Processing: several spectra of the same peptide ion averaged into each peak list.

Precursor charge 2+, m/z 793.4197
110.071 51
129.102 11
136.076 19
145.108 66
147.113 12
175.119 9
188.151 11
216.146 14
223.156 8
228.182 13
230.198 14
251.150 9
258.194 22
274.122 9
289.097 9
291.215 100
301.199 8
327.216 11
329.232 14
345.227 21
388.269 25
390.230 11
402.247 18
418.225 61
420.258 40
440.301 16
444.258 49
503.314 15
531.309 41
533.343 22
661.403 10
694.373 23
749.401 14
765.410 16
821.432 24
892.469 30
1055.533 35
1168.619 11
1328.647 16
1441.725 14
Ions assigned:
291.22,y1
420.26,y2
533.34,y3
661.40,y4
821.43,y5
892.47,y6
1055.53,y7
1168.62,y8
1328.65,y9
258.19,b1
418.23,b2
531.31,b3
694.37,b4
765.41,b5
402.25,y2-18
230.20,a1
390.23,a2
503.31,a3
274.12,internal-C[+57.0215]I
289.10,internal-C[+57.0215]Q
136.08,imm Y
145.11,intact tag
Proposed peptides:
1. [+144.1021]-LC[+57.0215]IYAC[+57.0215]QIEK[+144.1021], 0.99
Calculated monoisotopic mass: 1584.8248 Da | Share of listed intensity explained: 66% | Backbone bonds with an ion: 9 of 9

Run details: The material is from Plasmodium falciparum. Fragmentation technique: HCD.